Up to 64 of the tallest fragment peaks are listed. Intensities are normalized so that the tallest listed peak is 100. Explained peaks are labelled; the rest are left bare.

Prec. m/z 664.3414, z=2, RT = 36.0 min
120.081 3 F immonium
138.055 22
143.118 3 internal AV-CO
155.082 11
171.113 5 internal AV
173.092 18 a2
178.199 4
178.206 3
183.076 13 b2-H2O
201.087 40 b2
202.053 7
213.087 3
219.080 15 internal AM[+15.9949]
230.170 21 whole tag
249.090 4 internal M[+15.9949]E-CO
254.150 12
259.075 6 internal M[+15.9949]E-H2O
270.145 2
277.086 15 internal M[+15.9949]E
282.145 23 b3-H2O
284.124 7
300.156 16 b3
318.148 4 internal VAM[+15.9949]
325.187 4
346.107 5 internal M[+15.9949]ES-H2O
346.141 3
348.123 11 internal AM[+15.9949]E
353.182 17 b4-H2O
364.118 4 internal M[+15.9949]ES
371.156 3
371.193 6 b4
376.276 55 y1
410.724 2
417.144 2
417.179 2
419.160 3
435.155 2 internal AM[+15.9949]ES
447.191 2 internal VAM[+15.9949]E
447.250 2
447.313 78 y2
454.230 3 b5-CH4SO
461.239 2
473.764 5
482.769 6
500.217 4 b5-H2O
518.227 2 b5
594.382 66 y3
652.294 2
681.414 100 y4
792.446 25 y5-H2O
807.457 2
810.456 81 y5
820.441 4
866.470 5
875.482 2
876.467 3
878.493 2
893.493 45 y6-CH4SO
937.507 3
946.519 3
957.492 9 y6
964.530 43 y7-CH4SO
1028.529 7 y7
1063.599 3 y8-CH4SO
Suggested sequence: EAVAM[+15.9949]ESFAK[+229.1629] - 0.99
Modifications: oxidation on M5 and a TMT 6/10/11-plex tag on K10; Intensity explained: 85%; Bond coverage: 8 of 9; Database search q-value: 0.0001; Source protein: T-complex protein 1 subunit beta (Cct2, P80314); Location: 432-441; Species: Mus musculus; Observed mass: 1326.668 Da; Residues the ladder does not order: E1-A2

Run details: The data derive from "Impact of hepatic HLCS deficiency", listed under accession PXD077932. Biological source: Mus musculus. Sample details: run type: fraction series; material: liver; genotype: Hlcs floxed; time: 24 h fasted; tmt mix: eGFP-injected control and iCre-injected Hlcs liver knockout; fraction: 5. Digestion enzyme: trypsin. Data were collected with HCD fragmentation on Orbitrap Fusion Lumos.